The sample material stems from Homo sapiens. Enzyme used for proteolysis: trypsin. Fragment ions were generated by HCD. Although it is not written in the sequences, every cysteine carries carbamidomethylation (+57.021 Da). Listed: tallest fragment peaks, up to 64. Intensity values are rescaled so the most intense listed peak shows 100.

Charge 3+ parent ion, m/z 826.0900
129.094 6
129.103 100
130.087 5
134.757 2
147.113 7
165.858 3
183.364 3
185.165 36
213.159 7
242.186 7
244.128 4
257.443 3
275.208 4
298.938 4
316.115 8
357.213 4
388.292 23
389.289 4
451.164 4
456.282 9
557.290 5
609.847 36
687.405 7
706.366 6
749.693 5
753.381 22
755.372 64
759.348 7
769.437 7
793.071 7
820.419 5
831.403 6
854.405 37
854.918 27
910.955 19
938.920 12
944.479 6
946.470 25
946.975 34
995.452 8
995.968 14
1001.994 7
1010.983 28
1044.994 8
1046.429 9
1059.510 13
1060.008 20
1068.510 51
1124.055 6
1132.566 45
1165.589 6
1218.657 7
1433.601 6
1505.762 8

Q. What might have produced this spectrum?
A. VIKDEALSDGDDLRDFPSDLKK, 99%

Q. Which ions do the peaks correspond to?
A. {"129.103": "y1-H2O", "130.087": "y1-NH3", "147.113": "y1", "185.165": "a2", "213.159": "b2", "242.186": "internal IK", "244.128": "internal KD", "275.208": "y2", "316.115": "internal DEA", "357.213": "internal IKD", "388.292": "y3", "456.282": "b4", "609.847": "y10²⁺", "687.405": "y6", "753.381": "y13²⁺", "755.372": "y20³⁺", "769.437": "b7", "793.071": "y21³⁺", "820.419": "p-NH3³⁺", "854.405": "y15²⁺", "910.955": "y16²⁺", "946.470": "y17²⁺", "946.975": "y17²⁺ M+1", "1001.994": "y18-H2O²⁺", "1044.994": "b19²⁺", "1059.510": "y19-H2O²⁺", "1060.008": "y19-NH3²⁺", "1068.510": "y19²⁺", "1124.055": "y20-NH3²⁺", "1132.566": "y20²⁺", "1165.589": "b21²⁺", "1505.762": "y13"}